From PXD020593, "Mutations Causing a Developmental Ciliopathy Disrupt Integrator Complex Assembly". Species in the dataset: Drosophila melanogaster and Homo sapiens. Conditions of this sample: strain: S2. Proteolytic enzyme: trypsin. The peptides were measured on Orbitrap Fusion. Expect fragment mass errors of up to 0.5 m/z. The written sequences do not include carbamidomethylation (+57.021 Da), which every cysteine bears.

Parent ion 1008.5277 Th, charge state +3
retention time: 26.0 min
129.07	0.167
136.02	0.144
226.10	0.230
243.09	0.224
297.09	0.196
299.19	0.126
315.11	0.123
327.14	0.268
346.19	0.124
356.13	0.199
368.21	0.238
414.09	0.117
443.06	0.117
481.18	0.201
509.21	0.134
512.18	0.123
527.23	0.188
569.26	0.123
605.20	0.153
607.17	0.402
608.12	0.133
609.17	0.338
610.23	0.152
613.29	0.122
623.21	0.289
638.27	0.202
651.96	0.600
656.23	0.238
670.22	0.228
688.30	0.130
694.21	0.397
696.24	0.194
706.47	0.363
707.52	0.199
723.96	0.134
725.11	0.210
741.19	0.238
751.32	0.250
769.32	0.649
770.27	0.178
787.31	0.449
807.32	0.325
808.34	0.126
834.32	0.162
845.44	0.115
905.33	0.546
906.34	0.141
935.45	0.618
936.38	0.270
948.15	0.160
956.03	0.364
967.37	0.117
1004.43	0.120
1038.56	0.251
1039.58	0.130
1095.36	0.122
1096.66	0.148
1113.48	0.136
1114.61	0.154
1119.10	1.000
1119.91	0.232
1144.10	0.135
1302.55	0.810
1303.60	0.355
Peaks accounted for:
| m/z | ion |
|---|---|
| 346.19 | y4 |
| 607.17 | y7 |
| 706.47 | y8 |
| 834.32 | y9 |
| 905.33 | y10 |
| 1004.43 | y11 |
| 1302.55 | y14 |
| 651.96 | y14(2+) |
| 956.03 | y21(2+) |
| 1119.10 | y25(2+) |
| 243.09 | b2 |
| 356.13 | b3 |
| 443.06 | b4 |
| 688.30 | b7 |
| 787.31 | b8 |
| 1113.48 | b12 |
| 129.07 | y1-H2O |
| 512.18 | b5-H2O |
| 569.26 | b6-H2O |
| 670.22 | b7-H2O |
| 769.32 | b8-H2O |
| 696.24 | b16-H2O(2+) |
| 608.12 | y7 isotope |
| 707.52 | y8 isotope |
| 770.27 | b8-H2O isotope |
| 906.34 | y10 isotope |
| 1303.60 | y14 isotope |
Putative peptide: LEISSGTVPGATPGAAALQPSNVAQVSSSGAAK
ID confidence: probable, 90%
Other candidates: n/a
Modifications: none
Theoretical neutral mass: 3022.5571 Da
Mass error: +1.4 ppm
Matched intensity: 52%
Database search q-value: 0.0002
Protein match: Hat-trick, isoform D (htk, Q9VWP5)
Organism: Drosophila melanogaster
Measured neutral mass: 3022.561 Da